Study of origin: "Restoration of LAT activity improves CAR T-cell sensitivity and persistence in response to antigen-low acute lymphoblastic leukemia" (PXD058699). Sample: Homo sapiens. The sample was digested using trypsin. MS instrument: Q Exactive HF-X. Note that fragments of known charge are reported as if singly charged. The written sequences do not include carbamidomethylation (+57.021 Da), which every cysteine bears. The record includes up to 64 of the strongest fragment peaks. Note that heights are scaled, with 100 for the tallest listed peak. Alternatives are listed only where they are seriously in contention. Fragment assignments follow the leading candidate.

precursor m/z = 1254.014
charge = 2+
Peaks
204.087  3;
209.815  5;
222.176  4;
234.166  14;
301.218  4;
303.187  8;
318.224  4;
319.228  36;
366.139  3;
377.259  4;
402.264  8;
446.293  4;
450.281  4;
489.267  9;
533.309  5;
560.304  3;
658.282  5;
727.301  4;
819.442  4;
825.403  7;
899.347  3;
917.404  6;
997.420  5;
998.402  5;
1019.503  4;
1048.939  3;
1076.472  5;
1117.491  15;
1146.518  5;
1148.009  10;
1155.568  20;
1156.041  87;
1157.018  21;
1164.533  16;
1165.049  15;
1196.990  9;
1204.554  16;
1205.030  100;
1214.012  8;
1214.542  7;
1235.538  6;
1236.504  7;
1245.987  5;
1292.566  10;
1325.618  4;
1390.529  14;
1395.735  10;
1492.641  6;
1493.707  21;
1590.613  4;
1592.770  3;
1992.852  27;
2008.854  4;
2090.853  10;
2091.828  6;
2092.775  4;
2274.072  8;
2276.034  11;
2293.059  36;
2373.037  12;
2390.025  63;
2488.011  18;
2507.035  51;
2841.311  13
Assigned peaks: 222.18 is y2, 234.17 is b2, 301.22 is y3-H2O, 303.19 is b3-H3PO4, 319.23 is y3, 402.26 is y4-H3PO4, 489.27 is b4-H3PO4, 533.31 is y5-H3PO4, 560.30 is b5-H3PO4, 658.28 is b5, 727.30 is b6-H2O, 819.44 is y8-H3PO4, 917.40 is y8, 1019.50 is y10-H3PO4, 1076.47 is b10-H3PO4, 1117.49 is y10, 1205.03 is prec-H3PO4 2+, 1292.57 is b12-H3PO4, 1390.53 is b12, 1492.64 is b14-H3PO4, 1590.61 is b14, 2090.85 is b19-H3PO4, 2507.04 is prec
Top candidate: R[+6.0201]AS[+79.9663]WASENGETDAEGTQMT[+79.9663]PAK[+4.0251], probability 0.98
PTMs: a heavy SILAC label on R1, phosphorylation on S3, phosphorylation on T19 and a SILAC label on K22
Molecular formula: C89[13C]6H147[2H]4N29O44P2S
Theoretical neutral mass: 2506.0118 Da
Intensity explained: 39%
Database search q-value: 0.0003
Protein match: General transcription factor 3C polypeptide 1 (GTF3C1, Q12789)
Residues: 1863-1884
Residues whose order the peaks leave open: R1-A2, S3-A5, S6-D12, A13-E14, G15-T19, A21-K22